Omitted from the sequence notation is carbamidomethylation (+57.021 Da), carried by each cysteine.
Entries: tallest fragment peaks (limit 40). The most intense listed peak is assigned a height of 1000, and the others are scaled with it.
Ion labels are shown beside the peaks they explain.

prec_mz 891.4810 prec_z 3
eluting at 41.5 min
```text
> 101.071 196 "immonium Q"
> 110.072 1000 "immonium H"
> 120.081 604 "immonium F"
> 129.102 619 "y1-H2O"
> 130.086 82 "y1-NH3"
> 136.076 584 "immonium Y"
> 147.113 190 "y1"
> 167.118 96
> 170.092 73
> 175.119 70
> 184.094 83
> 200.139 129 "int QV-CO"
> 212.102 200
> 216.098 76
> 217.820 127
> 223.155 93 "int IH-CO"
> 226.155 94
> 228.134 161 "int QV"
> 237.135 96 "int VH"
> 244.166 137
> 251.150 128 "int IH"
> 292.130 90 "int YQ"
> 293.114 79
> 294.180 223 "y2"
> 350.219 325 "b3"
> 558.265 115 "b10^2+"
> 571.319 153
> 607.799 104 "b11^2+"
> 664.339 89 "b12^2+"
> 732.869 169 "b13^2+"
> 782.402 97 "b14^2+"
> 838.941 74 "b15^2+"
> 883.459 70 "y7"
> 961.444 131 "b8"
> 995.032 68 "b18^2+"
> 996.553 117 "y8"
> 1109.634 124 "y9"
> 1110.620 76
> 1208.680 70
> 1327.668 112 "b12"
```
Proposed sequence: LVHWCHGAPGVIHVLLQAYQVFK (firm)
Mods: only the fixed ones
Chemical formula: C127H190N34O28S
Theoretical neutral mass: 2671.4210 Da
Error: +0.1 ppm
Bonds covered: 12 of 22
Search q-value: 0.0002
Protein: LanC-like protein 2 (Lancl2, Q9JJK2)
Neutral mass: 2671.421 Da
Stretches of unproven order: L1-H3, W4-A8, P9-G10, Q17-A18, Y19-V21

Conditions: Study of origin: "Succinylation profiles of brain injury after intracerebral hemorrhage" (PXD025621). The sample comes from Mus musculus. The proteins had been digested by trypsin. MS/MS on Q Exactive HF, fragmentation by HCD.